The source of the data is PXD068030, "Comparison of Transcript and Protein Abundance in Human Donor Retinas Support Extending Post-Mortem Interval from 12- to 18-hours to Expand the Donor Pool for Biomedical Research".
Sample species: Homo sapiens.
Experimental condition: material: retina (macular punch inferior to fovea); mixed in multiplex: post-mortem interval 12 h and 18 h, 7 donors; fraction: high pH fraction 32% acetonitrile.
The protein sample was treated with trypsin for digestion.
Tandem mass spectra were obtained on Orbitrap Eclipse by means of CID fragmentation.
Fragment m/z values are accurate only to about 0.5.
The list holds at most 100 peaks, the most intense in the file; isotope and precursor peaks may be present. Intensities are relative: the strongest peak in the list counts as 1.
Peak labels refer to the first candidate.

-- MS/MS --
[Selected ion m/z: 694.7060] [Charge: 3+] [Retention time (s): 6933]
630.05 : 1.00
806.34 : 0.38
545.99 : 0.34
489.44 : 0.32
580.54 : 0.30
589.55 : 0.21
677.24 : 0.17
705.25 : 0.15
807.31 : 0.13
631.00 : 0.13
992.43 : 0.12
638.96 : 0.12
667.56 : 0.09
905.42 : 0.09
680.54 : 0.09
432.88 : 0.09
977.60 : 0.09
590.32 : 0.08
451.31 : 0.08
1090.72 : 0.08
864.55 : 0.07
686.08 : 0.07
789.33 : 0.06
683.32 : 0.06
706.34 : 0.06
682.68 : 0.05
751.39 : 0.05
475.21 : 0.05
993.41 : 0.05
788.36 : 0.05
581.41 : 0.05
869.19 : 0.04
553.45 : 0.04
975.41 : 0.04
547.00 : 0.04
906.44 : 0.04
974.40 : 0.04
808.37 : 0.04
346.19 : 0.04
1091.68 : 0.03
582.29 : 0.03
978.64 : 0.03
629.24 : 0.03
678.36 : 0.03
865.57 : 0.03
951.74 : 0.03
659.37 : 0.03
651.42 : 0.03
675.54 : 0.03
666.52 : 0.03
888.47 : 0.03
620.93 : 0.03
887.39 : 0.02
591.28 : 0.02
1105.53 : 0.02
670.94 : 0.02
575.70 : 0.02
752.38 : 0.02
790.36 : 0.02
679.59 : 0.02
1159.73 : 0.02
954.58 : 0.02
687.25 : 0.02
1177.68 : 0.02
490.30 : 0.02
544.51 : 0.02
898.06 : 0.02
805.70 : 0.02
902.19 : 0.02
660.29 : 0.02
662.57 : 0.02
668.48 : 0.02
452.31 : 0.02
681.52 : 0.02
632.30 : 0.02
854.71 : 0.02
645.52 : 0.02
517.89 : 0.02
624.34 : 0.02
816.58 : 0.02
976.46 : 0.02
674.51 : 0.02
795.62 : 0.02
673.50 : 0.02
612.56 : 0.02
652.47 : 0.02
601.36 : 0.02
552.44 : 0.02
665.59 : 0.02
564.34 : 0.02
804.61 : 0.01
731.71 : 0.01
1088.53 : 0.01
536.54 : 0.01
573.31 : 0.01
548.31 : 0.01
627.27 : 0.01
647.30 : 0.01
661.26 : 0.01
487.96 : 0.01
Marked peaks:
m/z 346.19: y3
m/z 475.21: y4
m/z 705.25: y6
m/z 806.34: y7
m/z 905.42: y8
m/z 992.43: y9
m/z 1105.53: y10
m/z 553.45: y10²⁺
m/z 666.52: y12²⁺
m/z 751.39: b4
m/z 864.55: b5
m/z 432.88: b5²⁺
m/z 977.60: b6
m/z 489.44: b6²⁺
m/z 1090.72: b7
m/z 545.99: b7²⁺
m/z 589.55: b8²⁺
m/z 638.96: b9²⁺
m/z 954.58: b15²⁺
m/z 788.36: y7-H2O
m/z 789.33: y7-NH3
m/z 887.39: y8-H2O
m/z 974.40: y9-H2O
m/z 1159.73: b8-H2O
m/z 580.54: b8-H2O²⁺
m/z 630.05: b9-H2O²⁺
m/z 680.54: b10-H2O²⁺
m/z 706.34: y6 13C
m/z 752.38: b4 13C
m/z 790.36: y7-NH3 13C
m/z 807.31: y7 13C
m/z 865.57: b5 13C
m/z 906.44: y8 13C
m/z 978.64: b6 13C
m/z 993.41: y9 13C
m/z 1091.68: b7 13C
Hits:
* [+304.2071]-AFLDLLLSVTDDEGNR	very high
Modifications: a TMTpro tag on the N-terminus; Elemental formula: C85[13C]7H149N21[15N]2O31; Calculated monoisotopic mass: 2081.0965 Da; Mass error: -0.2 ppm; Explained intensity: 69%; Protein match: Cytochrome P450 4V2 (CYP4V2, Q6ZWL3); Position in protein: 298-313; Organism: Homo sapiens; Order not shown by the fragments: A1-D4, G14-N15